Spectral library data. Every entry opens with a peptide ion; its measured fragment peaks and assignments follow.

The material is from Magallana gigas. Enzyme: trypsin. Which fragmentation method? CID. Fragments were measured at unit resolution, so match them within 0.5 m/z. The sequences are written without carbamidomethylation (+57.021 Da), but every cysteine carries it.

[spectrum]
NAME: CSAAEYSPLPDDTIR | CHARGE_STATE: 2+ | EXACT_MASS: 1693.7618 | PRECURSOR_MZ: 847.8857
    m/z (Th)     height %          Ion
--------------------------------------
      319.24            2
      390.24            2
      411.27            2
      430.33            3
      480.25            2
      482.25            2
      499.27            2
      501.20            2       b5-H2O
      504.25            3           y4
      515.29            2
      519.16            5           b5
      525.26            2
      543.19            5
      573.30            2
      577.31            2
      578.32            2
      588.21            3
      594.35            2
      612.34            3
      630.38            3
      660.24            2
      664.12            6       b6-H2O
      665.21            2
      681.37            2
      682.29           11           b6
      683.36            3       b6 M+1
      690.09            2
      699.39            3       y6-NH3
      707.38            2
      715.47            2
      716.39           31           y6
      717.34           12       y6 M+1
      718.34            2
      723.40            2
      724.34            3        y13²⁺
      726.43            2
      733.45            2
      735.32            2
      741.19            2
      751.36            6       b7-H2O
      752.36            2   b7-H2O M+1
      753.74            3
      755.64            2
      759.66            2
      762.00            7
      769.31           11           b7
      770.41            4       b7 M+1
      772.45            2
      775.41            2
      782.29            2
      785.59            3
      790.20            9
      791.02            4
      795.60            3
      799.12          100
      800.00           21
      801.26            7
      802.14            4
      805.61            2
      807.81            2
      812.54            5
      813.46            4
      815.89            2
      816.61            2
      820.22            2
      821.41            2
      824.99            2
      826.53            2
      828.79            2
      829.65            2
      830.56           11
      831.47            3
      836.60            3
      839.06           15 precursor-H2O²⁺
      890.41            2
      891.46            2
      920.46            2
      926.50           41           y8
      927.50           17       y8 M+1
      928.53            4
      961.41            5       b9-H2O
      962.39            2   b9-H2O M+1
      979.33           13           b9
      980.36            6       b9 M+1
      981.36            2
      999.55            3
     1013.49           29           y9
     1014.49           14       y9 M+1
     1015.60            3
     1063.81            3
     1100.50            2
     1176.54           16          y10
     1177.58            9      y10 M+1
     1178.56            2
     1305.56            6          y11
     1306.55            4
     1307.61            3
     1376.62            3          y12
     1447.62            2
     1520.70            2
Confidence in the match: secure, 99%